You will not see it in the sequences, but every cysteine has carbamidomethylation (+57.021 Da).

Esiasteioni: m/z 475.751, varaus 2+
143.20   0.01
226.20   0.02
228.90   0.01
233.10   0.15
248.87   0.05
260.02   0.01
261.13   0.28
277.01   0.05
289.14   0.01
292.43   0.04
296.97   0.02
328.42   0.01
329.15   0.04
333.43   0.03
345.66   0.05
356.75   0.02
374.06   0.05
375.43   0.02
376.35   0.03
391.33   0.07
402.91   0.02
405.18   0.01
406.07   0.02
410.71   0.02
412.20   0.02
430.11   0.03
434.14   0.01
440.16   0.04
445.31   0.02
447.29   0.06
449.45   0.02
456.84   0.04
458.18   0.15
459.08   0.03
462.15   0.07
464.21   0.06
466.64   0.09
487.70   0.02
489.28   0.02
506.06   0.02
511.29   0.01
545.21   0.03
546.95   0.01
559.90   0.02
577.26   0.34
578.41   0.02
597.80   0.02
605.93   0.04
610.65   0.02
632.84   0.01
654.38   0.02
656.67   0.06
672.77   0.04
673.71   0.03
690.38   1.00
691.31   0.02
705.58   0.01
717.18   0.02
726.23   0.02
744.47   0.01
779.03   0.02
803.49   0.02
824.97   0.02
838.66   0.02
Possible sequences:
#1 FIIDATDR [99%]
Mods: none
Calculated mass: 949.4869 Da
Cleavages seen: 4 of 7
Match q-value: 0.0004
Peak identities: 233.10 = a2; 261.13 = b2; 345.66 = y6++; 391.33 = y3; 462.15 = y4; 466.64 = precursor-H2O++; 489.28 = b4; 577.26 = y5; 578.41 = y5 iso1; 690.38 = y6; 691.31 = y6 iso1

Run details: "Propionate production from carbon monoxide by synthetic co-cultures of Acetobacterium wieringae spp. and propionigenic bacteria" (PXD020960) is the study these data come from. The study's record names Acetobacterium wieringae and Anaerotignum neopropionicum DSM 3847. Sample conditions: strain: Acetobacterium wieringae strain JM + Anaerotignum neopropionicum DSM 3847; material: cell pellet; treatment: carbon monoxide with 20 mM acetate; medium: basal medium with 1 mM formate, 0.1 g/L yeast extract, 20 mM acetate, CO/N2/CO2 (50:30:20) headspace; time: day 15; extract: SDS lysate, in-gel trypsin digest; fraction: gel slice 1. The digestion used trypsin. Fragmentation by CID; spectra measured on LTQ Orbitrap. Expect fragment mass errors of up to 0.5 m/z.